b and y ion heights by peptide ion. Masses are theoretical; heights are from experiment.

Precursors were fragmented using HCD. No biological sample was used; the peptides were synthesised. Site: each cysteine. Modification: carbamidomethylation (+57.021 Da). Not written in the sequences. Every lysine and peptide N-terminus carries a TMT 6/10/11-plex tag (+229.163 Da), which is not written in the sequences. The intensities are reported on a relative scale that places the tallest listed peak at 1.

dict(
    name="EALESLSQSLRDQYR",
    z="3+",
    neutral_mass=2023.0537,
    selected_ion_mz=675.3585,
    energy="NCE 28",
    data=[(175.12, 0.42, "y1"), (338.18, 0.07, "y2"), (359.21, 0.16, "b1"), (425.73, 0.04, "y6++"), (430.25, 0.08, "b2"), (466.24, 0.77, "y3"), (469.25, 0.03, "y7++"), (543.33, 0.09, "b3"), (581.27, 0.11, "y4"), (633.33, 0.03, "y10++"), (672.38, 0.25, "b4"), (676.85, 0.34, "y11++"), (722.40, 0.11, "b11++"), (759.41, 0.19, "b5"), (779.92, 1.00, "b12++"), (797.91, 0.07, "y13++"), (833.43, 0.22, "y14++"), (843.95, 0.12, "b13++"), (872.49, 0.07, "b6"), (925.48, 0.24, "b14++"), (959.52, 0.03, "b7")]
)

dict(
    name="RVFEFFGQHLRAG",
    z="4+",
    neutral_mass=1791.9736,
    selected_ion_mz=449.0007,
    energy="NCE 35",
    data=[(147.08, 0.02, "y2"), (193.64, 0.06, "b1++"), (277.16, 0.45, "y5++"), (303.18, 0.26, "y3"), (316.71, 0.06, "b3++"), (341.19, 0.01, "y6++"), (369.70, 0.04, "y7++"), (381.23, 0.67, "b4++"), (386.27, 0.02, "b1"), (416.26, 1.00, "y4"), (443.24, 0.04, "y8++"), (454.76, 0.64, "b5++"), (459.91, 0.03, "b9+++"), (485.34, 0.01, "b2"), (516.77, 0.04, "y9++"), (528.30, 0.32, "b6++"), (553.32, 0.62, "y5"), (556.81, 0.56, "b7++"), (620.84, 0.34, "b8++"), (681.38, 0.06, "y6"), (689.37, 0.01, "b9++"), (704.36, 0.01, "y12++"), (738.40, 0.11, "y7"), (761.45, 0.09, "b4"), (885.47, 0.03, "y8"), (908.52, 0.07, "b5"), (1112.61, 0.04, "b7")]
)

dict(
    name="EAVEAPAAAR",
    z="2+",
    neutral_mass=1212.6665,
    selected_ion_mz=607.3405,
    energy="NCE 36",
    data=[(175.12, 0.49, "y1"), (246.16, 0.04, "y2"), (317.19, 0.03, "y3"), (359.21, 0.34, "b1"), (388.23, 0.02, "y4"), (430.25, 0.35, "b2"), (485.28, 0.19, "y5"), (529.32, 0.31, "b3"), (556.32, 0.64, "y6"), (658.36, 0.79, "b4"), (685.36, 0.23, "y7"), (729.40, 1.00, "b5"), (784.43, 0.21, "y8"), (826.45, 0.05, "b6"), (855.47, 0.57, "y9"), (897.49, 0.24, "b7"), (968.53, 0.18, "b8"), (1039.56, 0.13, "b9")]
)